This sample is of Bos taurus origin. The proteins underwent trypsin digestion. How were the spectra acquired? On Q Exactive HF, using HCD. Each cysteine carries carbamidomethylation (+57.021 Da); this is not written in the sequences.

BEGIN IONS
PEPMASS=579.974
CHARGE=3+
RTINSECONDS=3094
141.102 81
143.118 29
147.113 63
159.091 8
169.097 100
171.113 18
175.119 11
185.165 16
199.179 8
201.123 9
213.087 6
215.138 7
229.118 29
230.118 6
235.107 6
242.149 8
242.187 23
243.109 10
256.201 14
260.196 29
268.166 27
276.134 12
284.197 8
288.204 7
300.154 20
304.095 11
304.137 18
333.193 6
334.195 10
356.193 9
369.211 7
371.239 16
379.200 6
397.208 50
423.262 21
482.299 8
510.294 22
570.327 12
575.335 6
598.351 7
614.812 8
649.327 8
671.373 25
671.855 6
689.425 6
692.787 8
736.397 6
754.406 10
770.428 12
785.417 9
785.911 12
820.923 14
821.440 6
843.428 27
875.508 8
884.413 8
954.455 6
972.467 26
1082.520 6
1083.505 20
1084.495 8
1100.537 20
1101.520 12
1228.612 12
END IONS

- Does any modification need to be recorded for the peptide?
  No.

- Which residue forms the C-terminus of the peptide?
  The residue is lysine (K).

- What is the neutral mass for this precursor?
  1736.900 Da, i.e. (m/z − 1.00728) × 3.

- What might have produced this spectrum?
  {"PAVEIKQEGDTFYIK": "99%"}

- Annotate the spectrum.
  141.102 -> a2; 143.118 -> internal AV-CO; 147.113 -> y1; 169.097 -> b2; 171.113 -> internal AV; 201.123 -> internal VE-CO; 229.118 -> internal VE; 242.187 -> y2-H2O; 260.196 -> y2; 268.166 -> b3; 300.154 -> internal AVE; 369.211 -> a4; 379.200 -> b4-H2O; 397.208 -> b4; 423.262 -> y3; 482.299 -> a5; 510.294 -> b5; 570.327 -> y4; 614.812 -> y10²⁺; 649.327 -> b12-H2O²⁺; 671.373 -> y5; 785.417 -> y13²⁺; 820.923 -> y14²⁺; 843.428 -> y7; 954.455 -> y8-H2O; 972.467 -> y8; 1082.520 -> y9-H2O; 1083.505 -> y9-NH3; 1100.537 -> y9; 1228.612 -> y10

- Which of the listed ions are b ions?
  b2, b3, b4 and b5.

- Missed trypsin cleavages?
  1, namely after K6.

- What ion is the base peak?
  m/z: 169.097 | Ion: b2 | Description: the first 2 residues (PA), charge 1+

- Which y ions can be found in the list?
  y1, y2, y3, y4, y5, y7, y8, y9, y10, y13 and y14.